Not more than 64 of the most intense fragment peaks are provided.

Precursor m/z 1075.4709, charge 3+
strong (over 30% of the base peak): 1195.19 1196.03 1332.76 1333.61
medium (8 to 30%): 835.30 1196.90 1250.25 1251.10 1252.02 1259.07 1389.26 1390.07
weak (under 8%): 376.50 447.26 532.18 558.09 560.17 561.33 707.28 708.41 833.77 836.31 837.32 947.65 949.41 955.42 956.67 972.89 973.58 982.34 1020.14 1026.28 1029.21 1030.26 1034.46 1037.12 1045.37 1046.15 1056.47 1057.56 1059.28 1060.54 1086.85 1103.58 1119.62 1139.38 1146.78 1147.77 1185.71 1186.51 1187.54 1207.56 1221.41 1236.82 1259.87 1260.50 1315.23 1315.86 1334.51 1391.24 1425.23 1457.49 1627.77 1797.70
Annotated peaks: 955.42 = y8, 1221.41 = y10, 1627.77 = y14, 972.89 = y17++, 1195.19 = y21++, 1259.07 = y22++, 1332.76 = y23++, 1389.26 = y24++, 447.26 = b4, 560.17 = b5, 707.28 = b6, 835.30 = b7, 1250.25 = y22-H2O++, 561.33 = b5 isotope
Possible peptides:
#1 C[Methylthio]PEALFQPSFLGMESC[Methylthio]GIHETVYNSIMK selected as M+1, probability 0.85
#2 none of these, probability 0.15
Elemental formula: C140H215N33O42S6
Matched intensity: 43%

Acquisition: The sample was sourced from Bemisia tabaci. Conditions of this sample: material: whole adult insects; medium: cotton seedlings. For digestion, trypsin was used. The mass spectrometer used for acquisition was LTQ Orbitrap Velos. Fragment tolerance: 0.5 m/z.